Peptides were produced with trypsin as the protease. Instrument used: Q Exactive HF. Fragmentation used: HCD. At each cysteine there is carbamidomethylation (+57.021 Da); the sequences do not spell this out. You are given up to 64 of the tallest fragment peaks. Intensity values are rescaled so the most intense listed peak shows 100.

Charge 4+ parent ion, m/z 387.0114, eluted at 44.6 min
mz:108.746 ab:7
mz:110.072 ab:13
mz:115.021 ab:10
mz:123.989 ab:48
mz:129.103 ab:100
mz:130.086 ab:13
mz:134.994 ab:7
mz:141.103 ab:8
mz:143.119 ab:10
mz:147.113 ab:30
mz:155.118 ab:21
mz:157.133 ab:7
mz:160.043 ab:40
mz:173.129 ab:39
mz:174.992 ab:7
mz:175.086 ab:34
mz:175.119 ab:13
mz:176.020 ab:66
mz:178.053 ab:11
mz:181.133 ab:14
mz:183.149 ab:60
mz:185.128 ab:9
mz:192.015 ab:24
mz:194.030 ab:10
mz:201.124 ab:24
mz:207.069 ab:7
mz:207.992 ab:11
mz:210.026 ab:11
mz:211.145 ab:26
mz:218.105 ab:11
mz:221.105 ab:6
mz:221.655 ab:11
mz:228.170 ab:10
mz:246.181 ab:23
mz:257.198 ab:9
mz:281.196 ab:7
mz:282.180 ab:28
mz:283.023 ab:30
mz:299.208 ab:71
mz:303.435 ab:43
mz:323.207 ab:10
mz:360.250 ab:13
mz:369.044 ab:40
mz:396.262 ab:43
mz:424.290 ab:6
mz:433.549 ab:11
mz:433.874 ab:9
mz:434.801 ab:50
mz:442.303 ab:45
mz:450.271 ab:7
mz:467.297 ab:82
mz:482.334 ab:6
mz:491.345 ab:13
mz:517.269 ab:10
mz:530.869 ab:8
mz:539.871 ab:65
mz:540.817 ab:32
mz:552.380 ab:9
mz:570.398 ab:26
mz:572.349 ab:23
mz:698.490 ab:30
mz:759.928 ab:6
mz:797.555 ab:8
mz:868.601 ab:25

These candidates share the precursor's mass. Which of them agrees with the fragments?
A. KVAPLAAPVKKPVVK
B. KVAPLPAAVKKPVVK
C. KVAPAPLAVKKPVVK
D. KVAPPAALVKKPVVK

KVAPAPLAVKKPVVK (C). Matched b and y ions per candidate: 11 for A, 13 for B, 17 for C and 12 for D.

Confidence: 99%
Fragment assignments:
129.103 → y1-H2O+
130.086 → y1-NH3+
141.103 → b3-H2O++
147.113 → y1+
157.133 → internal LA-CO
173.129 → y3++
185.128 → internal LA
211.145 → b2-NH3+
221.655 → y4++
228.170 → b2+
246.181 → y2+
257.198 → internal KK
281.196 → b3-H2O+
282.180 → b3-NH3+
299.208 → b3+
360.250 → y10+++
396.262 → b4+
424.290 → y4-H2O+
434.801 → y8++
442.303 → y4+
450.271 → b5-NH3+
467.297 → b5+
491.345 → y9++
539.871 → y10++
570.398 → y5+
698.490 → y6+
797.555 → y7+
868.601 → y8+